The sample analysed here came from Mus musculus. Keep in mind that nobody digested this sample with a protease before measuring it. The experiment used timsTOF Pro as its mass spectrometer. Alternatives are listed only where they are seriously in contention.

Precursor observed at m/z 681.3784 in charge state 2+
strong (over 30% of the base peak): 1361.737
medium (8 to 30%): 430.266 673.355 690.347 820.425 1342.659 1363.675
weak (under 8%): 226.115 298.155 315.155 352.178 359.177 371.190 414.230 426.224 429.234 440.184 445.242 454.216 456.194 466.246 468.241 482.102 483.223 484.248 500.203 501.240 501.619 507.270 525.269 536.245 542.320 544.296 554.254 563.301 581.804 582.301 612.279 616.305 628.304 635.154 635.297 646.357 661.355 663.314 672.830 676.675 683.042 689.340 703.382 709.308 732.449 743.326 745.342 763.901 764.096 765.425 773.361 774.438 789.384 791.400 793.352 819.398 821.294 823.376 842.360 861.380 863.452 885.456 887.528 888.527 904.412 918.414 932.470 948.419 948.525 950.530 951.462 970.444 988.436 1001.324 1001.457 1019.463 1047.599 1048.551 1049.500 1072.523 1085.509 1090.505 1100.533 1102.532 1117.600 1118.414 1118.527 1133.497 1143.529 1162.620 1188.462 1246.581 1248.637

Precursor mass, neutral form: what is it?
The value is 1360.742 Da, the product of (m/z − 1.00728) and 2.

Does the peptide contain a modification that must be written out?
No, there is none to report.

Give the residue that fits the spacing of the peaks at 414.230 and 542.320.
Delta = 128.090; match: lysine (K) (residue mass 128.095).

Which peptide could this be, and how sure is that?
AKDVKFGADARAL (99%)

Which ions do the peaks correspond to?
* 430.266 = y4
* 673.355 = y7
* 820.425 = y8
* 948.525 = y9
* 1047.599 = y10
* 1162.620 = y11
* 581.804 = y11^2
* 414.230 = b4
* 542.320 = b5
* 932.470 = b9
* 466.246 = y9-NH3^2
* 1361.737 = precursor

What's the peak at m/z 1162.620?
The ion y11 accounts for m/z 1162.620: the last 11 residues (DVKFGADARAL), charge 1+.

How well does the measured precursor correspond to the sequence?
Calc. m/z 681.3804, error -3.0 ppm.

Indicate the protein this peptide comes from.
60 kDa heat shock protein, mitochondrial (Hspd1, P63038), residues 27 to 39.

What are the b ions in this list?
b4, b5 and b9.